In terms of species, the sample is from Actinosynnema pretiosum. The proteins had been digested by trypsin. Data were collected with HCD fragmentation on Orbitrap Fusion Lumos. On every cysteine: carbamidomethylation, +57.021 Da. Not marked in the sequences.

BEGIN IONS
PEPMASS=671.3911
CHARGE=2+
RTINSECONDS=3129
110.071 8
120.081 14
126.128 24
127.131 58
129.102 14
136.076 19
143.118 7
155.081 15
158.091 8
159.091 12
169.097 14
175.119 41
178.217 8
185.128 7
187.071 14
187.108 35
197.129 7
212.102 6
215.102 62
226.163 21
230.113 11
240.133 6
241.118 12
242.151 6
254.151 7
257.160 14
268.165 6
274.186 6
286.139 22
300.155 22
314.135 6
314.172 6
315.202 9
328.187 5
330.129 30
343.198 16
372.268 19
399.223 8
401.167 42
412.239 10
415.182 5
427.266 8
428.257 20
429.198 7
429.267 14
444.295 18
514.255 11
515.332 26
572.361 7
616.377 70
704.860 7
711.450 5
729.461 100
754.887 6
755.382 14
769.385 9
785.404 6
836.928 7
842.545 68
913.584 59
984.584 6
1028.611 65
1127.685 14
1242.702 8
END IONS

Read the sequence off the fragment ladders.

The precursor at m/z 671.3911, charge 2+, has a neutral mass of 1340.768 Da.

The y-ion series, read from the C-terminus, with a start of 19.018 (water plus a proton):
y1 175.119: +156.101 = R
y2 274.186: +99.067 = V
y4 444.295: +170.109 = perhaps A + V, or G + L/I (order unknown)
y5 515.332: +71.037 = A
y6 616.377: +101.045 = T
y7 729.461: +113.084 = L/I
y8 842.545: +113.084 = L/I
y9 913.584: +71.039 = A
y10 1028.611: +115.027 = D
y11 1127.685: +99.074 = V
y12 1242.702: +115.017 = D
From the end of the y ladder to the whole peptide (MH+): 99.07 = V

The b ions, taken from the N-terminus, build up from a proton (1.007):
b2 215.102: +214.095 = perhaps D + V (order unknown)
b3 314.172: +99.070 = V
b4 429.198: +115.026 = D

Together the steps give VDVDALLTA(170.109 Da)VR, with each open stretch written as its mass. Leu and Ile weigh the same, so both are written L.

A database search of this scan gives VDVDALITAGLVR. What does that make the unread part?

GL weighs 170.106, for the gap of 170.109.
Calculated mass 1340.766 Da; observed 1340.768 Da.

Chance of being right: 0.99
Matched peaks: [(158.091, "y1-NH3"), (175.119, "y1"), (185.128, "int. AL"), (187.071, "int. DA"), (187.108, "a2"), (212.102, "int. TAG-H2O"), (215.102, "b2"), (230.113, "int. TAG"), (242.151, "int. AGL"), (257.160, "y2-NH3"), (274.186, "y2"), (286.139, "int. VDA"), (300.155, "int. DAL"), (314.172, "b3"), (330.129, "int. DVD"), (343.198, "int. ITAG"), (399.223, "int. VDAL"), (401.167, "int. DVDA"), (427.266, "y4-NH3"), (429.198, "b4"), (444.295, "y4"), (515.332, "y5"), (616.377, "y6"), (711.450, "y7-H2O"), (729.461, "y7"), (842.545, "y8"), (913.584, "y9"), (1028.611, "y10"), (1127.685, "y11"), (1242.702, "y12")]